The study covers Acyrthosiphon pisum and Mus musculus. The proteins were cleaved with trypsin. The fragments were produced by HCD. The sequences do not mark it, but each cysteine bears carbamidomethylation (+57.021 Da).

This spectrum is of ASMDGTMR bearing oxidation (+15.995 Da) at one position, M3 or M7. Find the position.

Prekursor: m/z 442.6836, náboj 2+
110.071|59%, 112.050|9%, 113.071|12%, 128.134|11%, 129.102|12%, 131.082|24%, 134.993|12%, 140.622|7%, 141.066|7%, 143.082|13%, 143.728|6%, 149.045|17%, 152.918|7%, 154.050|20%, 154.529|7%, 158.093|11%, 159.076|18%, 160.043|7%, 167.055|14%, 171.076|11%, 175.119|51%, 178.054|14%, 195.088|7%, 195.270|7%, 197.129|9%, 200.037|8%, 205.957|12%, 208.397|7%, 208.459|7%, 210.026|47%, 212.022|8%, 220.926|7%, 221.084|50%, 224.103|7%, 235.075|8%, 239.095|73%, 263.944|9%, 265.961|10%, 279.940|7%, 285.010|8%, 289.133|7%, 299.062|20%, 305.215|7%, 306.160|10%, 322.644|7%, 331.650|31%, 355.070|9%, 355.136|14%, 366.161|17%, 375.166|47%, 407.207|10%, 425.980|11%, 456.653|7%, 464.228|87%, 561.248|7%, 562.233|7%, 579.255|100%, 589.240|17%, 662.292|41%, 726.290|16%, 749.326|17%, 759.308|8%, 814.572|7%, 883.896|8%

The modification lies on M3, hence ASM(ox)DGTMR. y2 at 306.160, y4 at 464.228 and y5 at 579.255 can be matched with the modification on M3, but not with it on M7.

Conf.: 99%
Peak labels:
a2: 131.082
b2-H2O: 141.066
y1-NH3: 158.093
b2: 159.076
y1: 175.119
y4-NH3(2+): 224.103
y2-NH3: 289.133
y2: 306.160
y6-NH3(2+): 355.136
y3: 407.207
y4: 464.228
y5-H2O: 561.248
y5-NH3: 562.233
y5: 579.255
y6-CH4SO: 662.292
y6: 726.290
y7-CH4SO: 749.326